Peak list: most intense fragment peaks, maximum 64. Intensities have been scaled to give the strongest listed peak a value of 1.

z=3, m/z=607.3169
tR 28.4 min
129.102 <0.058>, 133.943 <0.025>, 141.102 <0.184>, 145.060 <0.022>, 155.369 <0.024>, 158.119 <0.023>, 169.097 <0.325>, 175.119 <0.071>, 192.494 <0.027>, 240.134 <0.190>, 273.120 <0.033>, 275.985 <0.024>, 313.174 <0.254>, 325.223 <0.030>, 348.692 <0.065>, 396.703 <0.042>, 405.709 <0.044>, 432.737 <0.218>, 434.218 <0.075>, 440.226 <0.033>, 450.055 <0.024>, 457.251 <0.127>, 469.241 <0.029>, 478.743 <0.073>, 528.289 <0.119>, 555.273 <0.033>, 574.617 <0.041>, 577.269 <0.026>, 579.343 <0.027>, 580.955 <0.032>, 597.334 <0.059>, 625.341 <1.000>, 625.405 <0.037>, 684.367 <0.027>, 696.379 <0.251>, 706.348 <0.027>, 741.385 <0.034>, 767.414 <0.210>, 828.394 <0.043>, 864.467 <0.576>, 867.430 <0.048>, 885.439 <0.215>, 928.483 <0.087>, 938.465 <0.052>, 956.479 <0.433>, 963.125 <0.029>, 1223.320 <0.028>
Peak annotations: int. AP-CO 141.102; int. GS 145.060; int. AP 169.097; y1 175.119; int. APA 240.134; int. GSGA 273.120; y6(2+) 313.174; b3 325.223; y7(2+) 348.692; b10-H2O(2+) 405.709; y9(2+) 432.737; b11-H2O(2+) 434.218; y4-NH3 440.226; y4 457.251; int. PVGSGA 469.241; b12(2+) 478.743; y5 528.289; b7 597.334; y6 625.341; b8 684.367; y7 696.379; b9 741.385; y8 767.414; y9 864.467; b11-H2O 867.430; b11 885.439; a12 928.483; b12-H2O 938.465; b12 956.479
Best match: KPVGSGASGSGAPAAPAGPQR
Probability: 0.99
Modifications: none
Molecular formula: C76H126N26O26
Monoisotopic mass: 1818.9337 Da
Mass error: -2.6 ppm
Bond coverage: 12 of 20
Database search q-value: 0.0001
Source protein: Uncharacterized protein (AXG93_1193s1030, A0A176WKX2)
Species: Marchantia polymorpha

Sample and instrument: The sample was prepared from Marchantia polymorpha. Digestion protease: trypsin. Instrument: Orbitrap Exploris 480; fragmentation: HCD.